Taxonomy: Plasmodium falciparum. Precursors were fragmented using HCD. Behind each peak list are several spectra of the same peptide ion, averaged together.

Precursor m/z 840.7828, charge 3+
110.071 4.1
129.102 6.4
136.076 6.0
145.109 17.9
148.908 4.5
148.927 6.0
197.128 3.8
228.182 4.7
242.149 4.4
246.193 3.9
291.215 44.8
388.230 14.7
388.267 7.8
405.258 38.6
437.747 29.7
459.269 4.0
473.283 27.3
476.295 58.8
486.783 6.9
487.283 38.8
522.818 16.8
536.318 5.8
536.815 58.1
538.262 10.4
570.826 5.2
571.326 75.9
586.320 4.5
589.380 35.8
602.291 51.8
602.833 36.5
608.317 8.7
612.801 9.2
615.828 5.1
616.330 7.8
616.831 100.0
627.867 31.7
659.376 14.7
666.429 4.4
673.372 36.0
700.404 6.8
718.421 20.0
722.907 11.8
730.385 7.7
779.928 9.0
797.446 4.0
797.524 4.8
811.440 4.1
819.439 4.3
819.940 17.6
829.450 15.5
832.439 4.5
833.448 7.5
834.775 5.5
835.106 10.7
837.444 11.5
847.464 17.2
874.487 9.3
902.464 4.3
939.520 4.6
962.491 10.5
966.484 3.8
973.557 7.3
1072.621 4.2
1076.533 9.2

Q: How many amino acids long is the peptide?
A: Residues: 18.

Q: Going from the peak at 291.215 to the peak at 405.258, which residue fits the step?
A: Delta = 114.043; match: asparagine (N) (residue mass 114.043).

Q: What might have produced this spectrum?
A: (itraq4)-VENDK(itraq4)VVC(cam)LVNDEELANK(itraq4)
Match probability: 0.99

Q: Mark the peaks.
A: tag ion (145.109), y1 (291.215), y2-NH3 (388.230), y2 (405.258), b5^2+ (437.747), a3 (459.269), y3 (476.295), b6^2+ (487.283), b7^2+ (536.815), y4 (589.380), b4 (602.291), b8-NH3^2+ (608.317), b8^2+ (616.831), b9^2+ (673.372), y5-H2O (700.404), y5 (718.421), b10^2+ (722.907), b11^2+ (779.928), y6-H2O (829.450), p-H2O^3+ (834.775), p-NH3^3+ (835.106), b12^2+ (837.444), y6 (847.464), b5 (874.487), y7 (962.491), b14^2+ (966.484), b6 (973.557), b7 (1072.621), y8 (1076.533)